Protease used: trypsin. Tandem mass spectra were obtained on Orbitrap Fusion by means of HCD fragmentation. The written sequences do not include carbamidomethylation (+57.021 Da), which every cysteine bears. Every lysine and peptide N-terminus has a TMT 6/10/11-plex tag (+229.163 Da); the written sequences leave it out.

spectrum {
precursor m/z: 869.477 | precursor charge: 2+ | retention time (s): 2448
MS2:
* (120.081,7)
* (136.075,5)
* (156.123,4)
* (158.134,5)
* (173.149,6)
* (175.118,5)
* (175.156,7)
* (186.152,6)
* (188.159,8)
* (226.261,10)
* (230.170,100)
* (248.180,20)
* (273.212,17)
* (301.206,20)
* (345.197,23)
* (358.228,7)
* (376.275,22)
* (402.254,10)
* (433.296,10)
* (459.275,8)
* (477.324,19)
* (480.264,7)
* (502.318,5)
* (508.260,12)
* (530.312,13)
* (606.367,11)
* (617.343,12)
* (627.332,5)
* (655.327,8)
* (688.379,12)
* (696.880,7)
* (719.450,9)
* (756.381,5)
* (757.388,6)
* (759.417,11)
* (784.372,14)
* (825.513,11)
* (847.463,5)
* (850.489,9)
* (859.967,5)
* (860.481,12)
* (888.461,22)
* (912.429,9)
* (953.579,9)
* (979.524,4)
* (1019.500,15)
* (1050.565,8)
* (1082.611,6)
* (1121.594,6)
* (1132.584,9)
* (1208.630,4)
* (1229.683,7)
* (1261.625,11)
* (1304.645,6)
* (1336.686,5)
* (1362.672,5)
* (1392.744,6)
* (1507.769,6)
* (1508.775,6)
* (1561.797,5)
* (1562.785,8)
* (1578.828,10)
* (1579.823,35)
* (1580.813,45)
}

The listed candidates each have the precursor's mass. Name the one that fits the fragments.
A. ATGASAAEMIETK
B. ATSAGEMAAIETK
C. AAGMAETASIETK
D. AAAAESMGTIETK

Candidate A. Counting the matched b and y ions gives 22 for A, 13 for B, 9 for C and 9 for D.

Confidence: high, 99%
Labelled peaks:
- tag ion, 230.17
- a1, 273.21
- b1, 301.21
- y1, 376.28
- b2, 402.25
- b3, 459.28
- y2, 477.32
- a4, 502.32
- b4, 530.31
- y3, 606.37
- b5, 617.34
- b6, 688.38
- y4, 719.45
- b7, 759.42
- y5, 850.49
- b8, 888.46
- y6, 979.52
- b9, 1019.50
- y7, 1050.57
- y8, 1121.59
- b10, 1132.58
- y9, 1208.63
- b11, 1261.63
- y11, 1336.69
- b12, 1362.67